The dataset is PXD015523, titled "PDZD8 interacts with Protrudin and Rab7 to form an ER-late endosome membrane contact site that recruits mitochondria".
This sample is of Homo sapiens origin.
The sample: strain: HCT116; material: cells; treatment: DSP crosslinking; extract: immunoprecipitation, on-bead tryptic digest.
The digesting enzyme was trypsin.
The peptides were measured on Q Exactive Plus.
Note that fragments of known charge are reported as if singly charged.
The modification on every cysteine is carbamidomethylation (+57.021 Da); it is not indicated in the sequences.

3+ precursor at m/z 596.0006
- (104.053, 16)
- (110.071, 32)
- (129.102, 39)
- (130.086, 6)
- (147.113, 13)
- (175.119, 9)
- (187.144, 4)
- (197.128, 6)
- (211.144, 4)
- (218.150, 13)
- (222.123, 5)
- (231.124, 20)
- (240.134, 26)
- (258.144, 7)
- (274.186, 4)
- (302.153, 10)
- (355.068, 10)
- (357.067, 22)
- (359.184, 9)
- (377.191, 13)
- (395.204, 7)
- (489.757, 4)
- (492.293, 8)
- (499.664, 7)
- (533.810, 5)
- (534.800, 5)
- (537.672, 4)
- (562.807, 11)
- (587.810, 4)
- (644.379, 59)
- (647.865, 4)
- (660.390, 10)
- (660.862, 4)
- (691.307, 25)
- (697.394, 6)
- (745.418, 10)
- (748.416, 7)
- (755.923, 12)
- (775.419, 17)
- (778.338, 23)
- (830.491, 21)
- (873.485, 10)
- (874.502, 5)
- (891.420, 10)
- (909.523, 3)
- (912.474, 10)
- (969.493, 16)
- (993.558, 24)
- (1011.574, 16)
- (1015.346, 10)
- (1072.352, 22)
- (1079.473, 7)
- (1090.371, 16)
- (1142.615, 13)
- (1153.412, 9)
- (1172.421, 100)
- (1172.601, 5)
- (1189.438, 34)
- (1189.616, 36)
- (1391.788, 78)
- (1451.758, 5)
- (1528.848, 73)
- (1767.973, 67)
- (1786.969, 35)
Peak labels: y1 +K 147.113; y2 +A 218.150; y6 644.379; y7 +M 775.419; y8 +H 912.474; y9 +G 969.493; y12 2+ +LLV 647.865; y13 +P 1391.788; y14 +H 1528.848; b2 +EK 258.144; b3 +H 395.204; b8 874.502; b9 +H 1011.574; b10 +M 1142.615; y1-H2O 129.102; y1-NH3 130.086; b2-H2O 240.134; b3-H2O 377.191; b9-H2O 993.558; b10-H2O 2+ 562.807; b12-H2O 2+ 660.862; b13-H2O 1451.758; int. PV 197.128; int. PL 211.144; int. MVA 302.153; imm(M) 104.053; imm(H) 110.071
Interpretation: EKHPLLVGHMPVMVAK, secure
Mods: none
Calculated monoisotopic mass: 1784.9794 Da
Precursor error: +0.3 ppm
Explained intensity: 47%
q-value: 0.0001
Source protein: Rho guanine nucleotide exchange factor 10 (ARHGEF10, O15013)
Location: 875-890
Order taken from the database: E1-K2, L5-V7, P11-V14